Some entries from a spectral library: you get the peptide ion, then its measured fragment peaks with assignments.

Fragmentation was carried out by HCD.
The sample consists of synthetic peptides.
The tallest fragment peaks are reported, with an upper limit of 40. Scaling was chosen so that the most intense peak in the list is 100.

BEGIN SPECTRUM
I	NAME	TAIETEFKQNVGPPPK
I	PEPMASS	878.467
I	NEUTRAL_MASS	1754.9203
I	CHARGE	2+
ProductMz  Abundance  Ion
129.102    52.9       y1-H2O
133.043    12.0
136.075    14.7
145.097    30.4       a2
147.112    15.4       y1
155.081    13.6       b2-H2O
173.092    61.7       b2
175.119    16.5
213.086    12.7
215.137    11.3       internal-IE-CO
243.133    18.8       internal-IE
244.166    26.7       y2
286.176    23.6       b3
323.208    21.3       y3-H2O
341.218    100.0      y3
385.173    12.0
415.219    21.3       b4
438.269    77.5       y4
495.293    81.6       y5
594.361    19.6       y6
645.313    12.1       b6
671.363    11.4       y12^2+
671.864    13.1       y12^2+ M+1
708.407    33.9       y7
735.880    12.2       y13^2+
792.424    24.6       y14^2+
814.404    11.2
819.439    19.0       y8-NH3
836.460    24.8       y8
846.407    16.8
860.408    19.4
904.456    12.5
924.567    30.1
964.553    42.6       y9
1086.574   12.2
1094.627   12.2
1111.618   51.4       y10
1240.668   25.3       y11
1341.713   41.4       y12
1470.762   26.9       y13
END SPECTRUM
Assignment confidence: confident, 99%

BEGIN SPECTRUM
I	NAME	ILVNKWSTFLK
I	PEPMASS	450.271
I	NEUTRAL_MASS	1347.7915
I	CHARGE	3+
ProductMz  Abundance  Ion
129.102    4.5        y1-H2O
130.065    1.8
147.113    2.1        y1
159.092    3.7        imm(W)
199.180    28.1       a2
214.118    1.2        internal-VN
227.175    16.5       b2
243.146    1.2        internal-NK
260.649    2.1
306.159    1.7
400.755    3.2
407.207    19.1
414.751    1.8
443.930    2.7
444.263    3.3        precursor-H2O^3+
455.261    2.7        y7^2+
508.312    1.6        y4
512.285    9.8        y8^2+
520.291    11.1
552.302    1.5
552.810    3.7        y9-H2O^2+
553.308    5.6        y9-NH3^2+
561.311    8.7
561.818    100.0      y9^2+
595.344    4.5        y5
602.325    1.9
608.850    1.8
609.353    2.0        y10-H2O^2+
609.853    2.6        y10-NH3^2+
617.853    6.8
618.360    58.3       y10^2+
642.420    2.8
647.343    1.5
706.367    2.5
715.408    1.2
781.424    5.7        y6
828.498    5.1
909.521    2.1        y7
993.510    1.2
1023.562   1.3        y8
END SPECTRUM
Assignment confidence: confident, 99%

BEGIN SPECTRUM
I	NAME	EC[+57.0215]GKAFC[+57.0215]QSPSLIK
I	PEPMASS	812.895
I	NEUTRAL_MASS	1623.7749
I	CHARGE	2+
ProductMz  Abundance  Ion
129.066    16.9
129.102    81.2       y1-H2O
130.086    23.0       y1-NH3
147.077    15.1
147.113    49.8       y1
181.061    10.6
186.124    67.9       internal-GK
244.075    10.8
260.197    47.9       y2
272.070    22.0       b2-H2O
280.166    11.6       internal-PSL-H2O
290.080    29.9       b2
298.177    16.9       internal-PSL
346.155    12.8       internal-C[+57.0215]GK
373.281    12.8       y3
457.188    16.1       b4-H2O
510.211    17.7
511.288    30.2
525.711    13.5       b9-H2O^2+
528.224    53.9       b5-H2O
546.234    28.6       b5
557.366    76.6       y5
617.753    16.0       b11-H2O^2+
639.850    15.4       y11^2+
644.398    38.8       y6
668.360    28.6       y12^2+
675.292    21.8       b6-H2O
693.301    15.7       b6
748.373    17.4       y13^2+
755.435    11.8       y7-NH3
772.460    16.6       y7
795.378    14.1
803.890    80.5       precursor-H2O^2+
932.488    62.4       y8
1050.411   17.1       b9-H2O
1068.423   17.7       b9
1079.555   78.4       y9
1150.593   100.0      y10
1234.502   13.3       b11-H2O
1335.710   24.9       y12
END SPECTRUM
Assignment confidence: confident, 99%